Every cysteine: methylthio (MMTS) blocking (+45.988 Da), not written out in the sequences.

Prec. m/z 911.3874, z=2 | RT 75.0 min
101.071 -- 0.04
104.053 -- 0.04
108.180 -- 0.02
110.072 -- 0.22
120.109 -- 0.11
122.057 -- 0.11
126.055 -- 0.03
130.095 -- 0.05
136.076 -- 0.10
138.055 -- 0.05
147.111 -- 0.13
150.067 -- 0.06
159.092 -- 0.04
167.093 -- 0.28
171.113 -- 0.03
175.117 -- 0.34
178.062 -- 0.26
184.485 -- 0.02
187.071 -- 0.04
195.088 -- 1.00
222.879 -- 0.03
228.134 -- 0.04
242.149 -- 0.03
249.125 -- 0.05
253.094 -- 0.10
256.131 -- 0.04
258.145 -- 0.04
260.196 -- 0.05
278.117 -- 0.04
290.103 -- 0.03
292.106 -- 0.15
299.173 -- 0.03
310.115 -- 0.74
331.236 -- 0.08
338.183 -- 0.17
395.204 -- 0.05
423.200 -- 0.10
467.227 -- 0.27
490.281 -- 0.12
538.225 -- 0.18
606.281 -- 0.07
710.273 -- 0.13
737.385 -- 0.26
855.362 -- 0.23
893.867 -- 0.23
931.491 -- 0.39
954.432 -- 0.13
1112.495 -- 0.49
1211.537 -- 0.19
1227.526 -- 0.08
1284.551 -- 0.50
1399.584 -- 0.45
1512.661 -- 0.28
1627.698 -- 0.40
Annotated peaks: 175.117: y1; 338.183: y2; 467.227: y3; 855.362: y6; 954.432: y7; 1112.495: y9; 1227.526: y10; 1284.551: y11; 1399.584: y12; 1512.661: y13; 1627.698: y14; 195.088: b2; 310.115: b3; 423.200: b4; 538.225: b5; 710.273: b7; 292.106: b3-H2O; 167.093: a2; 395.204: a4; 253.094: int(HD); 258.145: int(GTV); 110.072: immonium H; 136.076: immonium Y; 159.092: immonium W
Top candidate: GHDLN(deam)GDGTVSWDEYR (near certain)
Chemical formula: C77H108N22O30; Explained intensity: 71%; Backbone bonds with an ion: 11 of 15; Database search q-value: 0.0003; Protein match: Reticulocalbin-3 (LOC107050717, A0A8V0XAM1); Protein positions: 160-175; Protein's organism: Gallus gallus; Neutral mass: 1820.760 Da; Residues whose order the peaks leave open: G1-H2, G8-T9, S11-D13

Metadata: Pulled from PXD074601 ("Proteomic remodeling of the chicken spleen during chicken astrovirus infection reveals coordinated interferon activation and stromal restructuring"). Origin (species): Gallus gallus. Digestion was done with trypsin. Spectrometer: Q Exactive.